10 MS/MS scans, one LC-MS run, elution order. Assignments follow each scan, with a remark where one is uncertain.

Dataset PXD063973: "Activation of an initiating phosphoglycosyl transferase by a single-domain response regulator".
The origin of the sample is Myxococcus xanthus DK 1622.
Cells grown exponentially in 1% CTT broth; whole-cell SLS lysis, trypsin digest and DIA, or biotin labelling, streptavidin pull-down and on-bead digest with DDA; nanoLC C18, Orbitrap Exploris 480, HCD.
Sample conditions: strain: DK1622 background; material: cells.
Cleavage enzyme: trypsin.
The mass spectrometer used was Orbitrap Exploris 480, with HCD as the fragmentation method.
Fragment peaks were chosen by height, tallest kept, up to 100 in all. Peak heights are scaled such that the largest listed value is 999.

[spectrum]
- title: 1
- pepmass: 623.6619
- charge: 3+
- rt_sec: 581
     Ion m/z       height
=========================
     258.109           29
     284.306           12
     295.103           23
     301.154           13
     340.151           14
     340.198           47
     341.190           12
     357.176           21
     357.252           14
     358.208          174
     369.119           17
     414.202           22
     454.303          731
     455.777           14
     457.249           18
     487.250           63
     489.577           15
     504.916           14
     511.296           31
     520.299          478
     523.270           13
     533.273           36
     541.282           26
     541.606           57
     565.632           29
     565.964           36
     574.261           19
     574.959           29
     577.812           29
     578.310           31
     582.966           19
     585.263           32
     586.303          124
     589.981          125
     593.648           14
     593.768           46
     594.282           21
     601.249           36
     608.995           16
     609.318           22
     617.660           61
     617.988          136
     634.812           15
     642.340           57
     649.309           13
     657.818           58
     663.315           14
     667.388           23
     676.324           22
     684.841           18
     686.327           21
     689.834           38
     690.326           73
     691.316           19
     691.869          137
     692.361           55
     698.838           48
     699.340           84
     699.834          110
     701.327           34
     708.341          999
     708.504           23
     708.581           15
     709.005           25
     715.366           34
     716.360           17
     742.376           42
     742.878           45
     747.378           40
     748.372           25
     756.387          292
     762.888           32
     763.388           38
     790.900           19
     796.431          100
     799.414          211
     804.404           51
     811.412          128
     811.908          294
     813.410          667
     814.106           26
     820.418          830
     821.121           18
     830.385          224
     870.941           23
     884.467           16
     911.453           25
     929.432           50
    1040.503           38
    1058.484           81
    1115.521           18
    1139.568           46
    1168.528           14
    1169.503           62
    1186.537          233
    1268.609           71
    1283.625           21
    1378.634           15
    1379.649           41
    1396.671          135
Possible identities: not identified
Precursor neutral mass: 1867.964 Da

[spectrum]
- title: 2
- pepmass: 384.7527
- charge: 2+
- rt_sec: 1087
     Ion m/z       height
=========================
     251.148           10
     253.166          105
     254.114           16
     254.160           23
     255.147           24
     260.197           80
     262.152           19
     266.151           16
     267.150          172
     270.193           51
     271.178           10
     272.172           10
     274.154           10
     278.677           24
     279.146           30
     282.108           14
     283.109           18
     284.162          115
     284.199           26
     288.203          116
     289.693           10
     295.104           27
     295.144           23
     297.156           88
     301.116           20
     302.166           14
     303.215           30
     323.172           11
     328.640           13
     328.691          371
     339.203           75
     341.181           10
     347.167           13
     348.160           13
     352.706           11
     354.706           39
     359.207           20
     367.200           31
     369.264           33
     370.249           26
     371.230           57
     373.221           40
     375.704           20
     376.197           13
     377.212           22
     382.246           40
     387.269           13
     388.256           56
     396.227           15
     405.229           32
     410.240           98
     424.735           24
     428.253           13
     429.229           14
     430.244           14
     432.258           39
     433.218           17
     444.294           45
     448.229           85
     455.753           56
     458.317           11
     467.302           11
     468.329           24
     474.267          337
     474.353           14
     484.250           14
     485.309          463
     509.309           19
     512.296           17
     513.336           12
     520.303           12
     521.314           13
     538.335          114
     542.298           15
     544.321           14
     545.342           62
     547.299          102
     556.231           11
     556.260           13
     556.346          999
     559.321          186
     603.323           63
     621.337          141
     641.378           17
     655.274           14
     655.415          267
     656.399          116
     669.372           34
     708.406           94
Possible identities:
#1 LVAPQLK | 0.75
#2 anything else | 0.25
Precursor neutral mass: 767.491 Da
Marked peaks: 260.197 = y2+, 278.677 = y5++, 284.199 = b3+, 297.156 = int APQ, 339.203 = int PQL, 371.230 = y3-NH3+, 388.256 = y3+, 396.227 = int VAPQ, 410.240 = int APQL, 467.302 = y4-H2O+, 485.309 = y4+, 509.309 = b5+, 556.346 = y5+, 655.415 = y6+

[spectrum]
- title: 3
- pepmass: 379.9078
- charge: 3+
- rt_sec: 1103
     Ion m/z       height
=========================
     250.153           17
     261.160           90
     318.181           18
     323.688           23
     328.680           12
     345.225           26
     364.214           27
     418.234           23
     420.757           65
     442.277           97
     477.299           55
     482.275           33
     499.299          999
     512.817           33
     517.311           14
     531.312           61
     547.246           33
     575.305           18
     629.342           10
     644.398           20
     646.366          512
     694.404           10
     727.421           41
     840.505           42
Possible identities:
#1 LAIIGRPNVGK | 0.90
Error: -1.2 ppm
Explained intensity: 11%
Cleavages seen: 4 of 10
Precursor neutral mass: 1136.702 Da
Stretches of unproven order: G5-K11
Marked peaks: 364.214 = y7++, 420.757 = y8++, 477.299 = y9++, 512.817 = y10++, 727.421 = y7+, 840.505 = y8+
Likely co-fragmented peptide: IFGPVAR (2+, m/z 380.23): 261.160 = b2+, 318.181 = b3+, 345.225 = y3+, 442.277 = y4+, 499.299 = y5+, 646.366 = y6+

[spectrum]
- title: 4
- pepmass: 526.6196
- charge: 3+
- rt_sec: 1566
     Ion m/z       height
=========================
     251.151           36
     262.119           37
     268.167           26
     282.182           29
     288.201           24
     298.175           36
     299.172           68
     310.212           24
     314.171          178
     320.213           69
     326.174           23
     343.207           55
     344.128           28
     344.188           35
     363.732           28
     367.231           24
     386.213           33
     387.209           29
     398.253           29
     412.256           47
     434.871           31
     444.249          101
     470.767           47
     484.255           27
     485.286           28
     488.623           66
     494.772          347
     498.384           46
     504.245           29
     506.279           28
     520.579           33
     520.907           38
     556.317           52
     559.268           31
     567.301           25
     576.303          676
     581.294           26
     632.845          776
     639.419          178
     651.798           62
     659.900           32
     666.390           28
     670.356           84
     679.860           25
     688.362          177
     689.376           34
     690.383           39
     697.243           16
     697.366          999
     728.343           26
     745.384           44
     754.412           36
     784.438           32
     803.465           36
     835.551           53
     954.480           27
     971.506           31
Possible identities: no reliable match
Precursor neutral mass: 1576.837 Da

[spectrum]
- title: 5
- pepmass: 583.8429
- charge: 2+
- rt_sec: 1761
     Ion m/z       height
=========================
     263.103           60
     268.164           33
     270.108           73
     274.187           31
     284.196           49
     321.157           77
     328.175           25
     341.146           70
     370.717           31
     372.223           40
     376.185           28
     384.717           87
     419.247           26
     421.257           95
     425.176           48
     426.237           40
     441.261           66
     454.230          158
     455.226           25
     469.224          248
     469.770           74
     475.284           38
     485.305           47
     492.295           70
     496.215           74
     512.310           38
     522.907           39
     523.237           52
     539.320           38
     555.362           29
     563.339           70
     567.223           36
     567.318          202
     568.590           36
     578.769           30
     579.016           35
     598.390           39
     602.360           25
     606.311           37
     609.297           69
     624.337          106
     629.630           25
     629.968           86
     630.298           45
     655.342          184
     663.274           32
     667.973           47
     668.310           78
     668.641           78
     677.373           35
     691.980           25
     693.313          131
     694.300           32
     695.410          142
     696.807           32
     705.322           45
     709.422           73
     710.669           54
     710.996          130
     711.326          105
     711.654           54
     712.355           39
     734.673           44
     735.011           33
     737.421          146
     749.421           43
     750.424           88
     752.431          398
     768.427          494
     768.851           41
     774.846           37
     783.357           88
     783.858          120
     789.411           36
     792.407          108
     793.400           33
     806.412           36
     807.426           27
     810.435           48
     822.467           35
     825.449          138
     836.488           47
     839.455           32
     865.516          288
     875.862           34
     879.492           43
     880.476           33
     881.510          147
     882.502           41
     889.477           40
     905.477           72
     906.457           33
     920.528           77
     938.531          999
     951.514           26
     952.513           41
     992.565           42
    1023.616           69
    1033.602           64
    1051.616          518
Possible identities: unknown
Precursor neutral mass: 1165.671 Da

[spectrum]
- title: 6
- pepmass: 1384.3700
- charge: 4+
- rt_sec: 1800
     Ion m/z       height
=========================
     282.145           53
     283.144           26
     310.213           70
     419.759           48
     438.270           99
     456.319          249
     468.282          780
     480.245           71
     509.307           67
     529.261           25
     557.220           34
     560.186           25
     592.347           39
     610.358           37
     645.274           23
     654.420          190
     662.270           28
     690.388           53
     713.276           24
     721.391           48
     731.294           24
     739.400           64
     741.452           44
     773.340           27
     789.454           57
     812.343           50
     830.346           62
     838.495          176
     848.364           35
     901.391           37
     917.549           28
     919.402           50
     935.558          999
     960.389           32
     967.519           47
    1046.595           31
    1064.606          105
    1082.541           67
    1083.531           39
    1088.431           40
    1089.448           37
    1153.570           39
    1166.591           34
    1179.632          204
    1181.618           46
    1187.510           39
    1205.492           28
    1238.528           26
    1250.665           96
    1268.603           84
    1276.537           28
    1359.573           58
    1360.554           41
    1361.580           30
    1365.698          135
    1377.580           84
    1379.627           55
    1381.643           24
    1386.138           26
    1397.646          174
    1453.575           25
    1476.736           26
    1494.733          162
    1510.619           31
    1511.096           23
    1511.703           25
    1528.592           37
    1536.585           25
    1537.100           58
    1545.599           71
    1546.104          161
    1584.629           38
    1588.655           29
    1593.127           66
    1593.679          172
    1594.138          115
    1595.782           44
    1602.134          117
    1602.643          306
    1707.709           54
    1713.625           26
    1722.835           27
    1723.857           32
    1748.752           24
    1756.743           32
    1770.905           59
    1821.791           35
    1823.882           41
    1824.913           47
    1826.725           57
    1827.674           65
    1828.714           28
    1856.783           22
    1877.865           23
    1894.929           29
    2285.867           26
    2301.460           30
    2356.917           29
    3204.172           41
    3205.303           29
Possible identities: unidentified
Precursor neutral mass: 5533.451 Da

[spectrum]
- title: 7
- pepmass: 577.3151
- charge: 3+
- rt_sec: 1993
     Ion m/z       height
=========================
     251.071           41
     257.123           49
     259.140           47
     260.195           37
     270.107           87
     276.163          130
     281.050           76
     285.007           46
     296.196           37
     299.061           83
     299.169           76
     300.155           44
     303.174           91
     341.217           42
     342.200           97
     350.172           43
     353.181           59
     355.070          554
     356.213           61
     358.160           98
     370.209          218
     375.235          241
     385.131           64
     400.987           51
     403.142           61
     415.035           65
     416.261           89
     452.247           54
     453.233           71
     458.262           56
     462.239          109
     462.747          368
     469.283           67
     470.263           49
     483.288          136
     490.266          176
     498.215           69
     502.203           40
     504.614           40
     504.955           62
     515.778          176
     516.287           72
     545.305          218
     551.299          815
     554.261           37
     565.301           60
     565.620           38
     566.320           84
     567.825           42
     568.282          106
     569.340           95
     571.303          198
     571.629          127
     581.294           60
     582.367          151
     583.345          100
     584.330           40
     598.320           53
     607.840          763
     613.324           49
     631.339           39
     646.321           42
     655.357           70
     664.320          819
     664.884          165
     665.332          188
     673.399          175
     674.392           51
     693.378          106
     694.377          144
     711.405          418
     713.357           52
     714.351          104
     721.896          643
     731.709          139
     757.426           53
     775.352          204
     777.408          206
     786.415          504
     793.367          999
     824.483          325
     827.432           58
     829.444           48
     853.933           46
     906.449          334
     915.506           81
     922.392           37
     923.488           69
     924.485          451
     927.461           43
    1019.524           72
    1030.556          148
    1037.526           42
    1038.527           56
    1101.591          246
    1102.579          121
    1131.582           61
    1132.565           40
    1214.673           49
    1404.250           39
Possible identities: not identified
Precursor neutral mass: 1728.923 Da

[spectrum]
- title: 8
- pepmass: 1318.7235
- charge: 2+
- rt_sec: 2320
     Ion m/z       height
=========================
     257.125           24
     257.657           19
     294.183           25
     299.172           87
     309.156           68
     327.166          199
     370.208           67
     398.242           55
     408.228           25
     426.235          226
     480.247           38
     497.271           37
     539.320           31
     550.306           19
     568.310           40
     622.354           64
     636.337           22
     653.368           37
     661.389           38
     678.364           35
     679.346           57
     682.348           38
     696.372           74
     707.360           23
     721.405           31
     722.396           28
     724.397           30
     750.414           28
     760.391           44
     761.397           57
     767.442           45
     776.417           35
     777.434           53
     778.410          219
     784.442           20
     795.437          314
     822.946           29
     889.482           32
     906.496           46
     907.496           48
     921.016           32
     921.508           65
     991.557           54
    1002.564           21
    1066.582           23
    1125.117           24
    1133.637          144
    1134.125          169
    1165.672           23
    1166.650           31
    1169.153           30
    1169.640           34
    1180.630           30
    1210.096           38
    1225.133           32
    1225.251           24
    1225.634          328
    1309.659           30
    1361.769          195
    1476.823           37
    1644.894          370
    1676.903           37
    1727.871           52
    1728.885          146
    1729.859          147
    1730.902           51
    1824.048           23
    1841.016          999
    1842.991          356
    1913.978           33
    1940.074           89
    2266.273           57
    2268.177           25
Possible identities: no reliable match
Precursor neutral mass: 2635.432 Da

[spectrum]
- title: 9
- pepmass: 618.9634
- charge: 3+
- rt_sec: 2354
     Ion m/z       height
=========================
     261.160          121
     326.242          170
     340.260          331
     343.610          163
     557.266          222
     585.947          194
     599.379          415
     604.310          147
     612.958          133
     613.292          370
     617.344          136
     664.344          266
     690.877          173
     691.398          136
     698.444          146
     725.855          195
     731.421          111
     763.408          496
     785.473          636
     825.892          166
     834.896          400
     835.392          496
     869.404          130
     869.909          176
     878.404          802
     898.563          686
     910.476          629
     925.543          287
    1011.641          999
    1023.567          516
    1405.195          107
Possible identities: unassigned
Precursor neutral mass: 1853.868 Da

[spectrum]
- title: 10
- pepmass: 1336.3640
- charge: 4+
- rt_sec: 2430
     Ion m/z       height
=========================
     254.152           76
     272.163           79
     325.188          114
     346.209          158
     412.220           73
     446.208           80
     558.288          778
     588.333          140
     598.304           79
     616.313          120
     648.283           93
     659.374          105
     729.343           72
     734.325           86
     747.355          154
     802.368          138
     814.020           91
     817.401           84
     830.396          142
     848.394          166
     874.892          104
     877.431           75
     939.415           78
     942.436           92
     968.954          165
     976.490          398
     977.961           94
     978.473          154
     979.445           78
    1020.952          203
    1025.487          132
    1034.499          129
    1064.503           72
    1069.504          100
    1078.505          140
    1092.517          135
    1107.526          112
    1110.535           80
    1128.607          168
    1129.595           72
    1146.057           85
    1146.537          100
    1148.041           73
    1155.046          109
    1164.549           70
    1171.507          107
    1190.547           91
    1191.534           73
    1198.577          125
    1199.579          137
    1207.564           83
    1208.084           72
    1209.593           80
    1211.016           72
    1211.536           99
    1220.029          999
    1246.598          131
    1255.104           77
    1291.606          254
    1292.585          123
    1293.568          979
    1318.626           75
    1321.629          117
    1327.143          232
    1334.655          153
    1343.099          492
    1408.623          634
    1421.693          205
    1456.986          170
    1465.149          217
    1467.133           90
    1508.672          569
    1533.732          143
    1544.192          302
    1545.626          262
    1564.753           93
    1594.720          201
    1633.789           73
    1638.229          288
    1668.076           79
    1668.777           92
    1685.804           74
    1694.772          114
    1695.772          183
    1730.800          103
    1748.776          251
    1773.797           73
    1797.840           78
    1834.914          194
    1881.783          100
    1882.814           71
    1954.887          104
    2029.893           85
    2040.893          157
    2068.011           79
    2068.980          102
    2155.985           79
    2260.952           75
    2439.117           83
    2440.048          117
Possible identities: none found
Precursor neutral mass: 5341.427 Da